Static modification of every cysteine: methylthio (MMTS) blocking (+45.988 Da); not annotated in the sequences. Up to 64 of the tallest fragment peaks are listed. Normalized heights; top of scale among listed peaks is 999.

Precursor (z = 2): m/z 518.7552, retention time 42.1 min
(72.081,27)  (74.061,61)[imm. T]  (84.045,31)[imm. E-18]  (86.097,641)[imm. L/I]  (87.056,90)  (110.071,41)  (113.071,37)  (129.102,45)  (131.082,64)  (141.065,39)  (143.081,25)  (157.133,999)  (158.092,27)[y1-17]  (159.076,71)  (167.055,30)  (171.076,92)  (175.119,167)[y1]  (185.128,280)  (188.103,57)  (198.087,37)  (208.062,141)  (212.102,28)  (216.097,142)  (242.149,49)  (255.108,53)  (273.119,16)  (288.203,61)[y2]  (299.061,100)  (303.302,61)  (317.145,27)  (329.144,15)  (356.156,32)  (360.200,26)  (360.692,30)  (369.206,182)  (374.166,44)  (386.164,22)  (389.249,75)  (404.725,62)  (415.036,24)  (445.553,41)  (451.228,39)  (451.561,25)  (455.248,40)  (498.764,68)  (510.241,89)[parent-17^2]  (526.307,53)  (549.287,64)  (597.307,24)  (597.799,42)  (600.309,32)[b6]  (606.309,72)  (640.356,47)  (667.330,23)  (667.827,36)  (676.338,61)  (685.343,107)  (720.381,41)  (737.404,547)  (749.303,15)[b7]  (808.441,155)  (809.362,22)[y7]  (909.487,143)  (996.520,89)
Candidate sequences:
1) RATAAECLR (confidence 95%)
Molecular formula: C40H73N15O13S2; Monoisotopic mass: 1035.4954 Da; Error: +0.5 ppm; Cleavages seen: 4 of 8; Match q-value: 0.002; Source protein: SRSF protein kinase 1 (Srpk1, O70551); Species: Mus musculus; Order taken from the database: R1-A2, T3-E6
Probably mixed in: ALGTNTSTAPNHTLR (3+), giving 185.128 (b2), 242.149 (b3), 389.249 (y3), 526.307 (y4), 640.356 (y5), 737.404 (y6), 808.441 (y7), 909.487 (y8), 996.520 (y9)

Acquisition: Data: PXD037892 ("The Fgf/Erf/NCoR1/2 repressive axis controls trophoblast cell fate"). Sample: Mus musculus. Experimental condition: strain: TSGFP trophoblast stem cell line; material: trophoblast stem cells; genotype: Tbl1x-3xFlag overexpression; treatment: PD0325901; dose: 3 µM; extract: anti-FLAG co-immunoprecipitation of nuclear extract, on-bead digest; method: Q Exactive HF. Peptides were produced with trypsin as the protease. Dissociation method: HCD.